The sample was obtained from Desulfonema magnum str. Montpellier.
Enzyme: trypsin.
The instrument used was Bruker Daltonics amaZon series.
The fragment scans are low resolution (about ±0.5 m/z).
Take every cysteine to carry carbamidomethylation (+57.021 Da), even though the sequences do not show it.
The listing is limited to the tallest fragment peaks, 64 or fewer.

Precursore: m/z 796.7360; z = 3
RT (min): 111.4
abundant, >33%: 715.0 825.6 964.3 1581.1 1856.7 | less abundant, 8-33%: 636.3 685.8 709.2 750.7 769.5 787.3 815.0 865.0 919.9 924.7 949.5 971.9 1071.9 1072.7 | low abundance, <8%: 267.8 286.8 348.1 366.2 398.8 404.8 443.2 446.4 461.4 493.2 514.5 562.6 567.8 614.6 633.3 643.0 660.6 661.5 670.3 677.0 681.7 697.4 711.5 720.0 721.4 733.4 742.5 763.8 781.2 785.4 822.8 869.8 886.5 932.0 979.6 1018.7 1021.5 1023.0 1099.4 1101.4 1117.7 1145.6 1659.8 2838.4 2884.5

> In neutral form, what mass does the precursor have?
Multiplying (m/z − 1.00728) by 3 gives a neutral mass of 2387.186 Da.

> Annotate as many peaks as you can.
[(446.4, "y4"), (949.5, "y9"), (567.8, "y11(2+) +GK"), (636.3, "y12(2+) +H"), (685.8, "y13(2+) +V"), (750.7, "y14(2+) +E"), (815.0, "y15(2+) +E"), (1856.7, "y17 +EV"), (964.3, "y18(2+) +A"), (1071.9, "y20(2+) +TL"), (715.0, "y20(3+)"), (763.8, "y21(3+) +F"), (348.1, "b3 +VFT"), (461.4, "b4 +L"), (1018.7, "b9"), (1117.7, "b10 +V"), (971.9, "b18(2+)"), (677.0, "y13-18(2+)"), (919.9, "y17-18(2+)"), (443.2, "b4-18"), (1099.4, "b10-18"), (711.5, "b13-18(2+)"), (633.3, "a6"), (709.2, "y20-17(3+) or y20-18(3+)")]

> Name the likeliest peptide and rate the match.
1. VFTLAEVEEVHGKPGAYDVSLK 0.99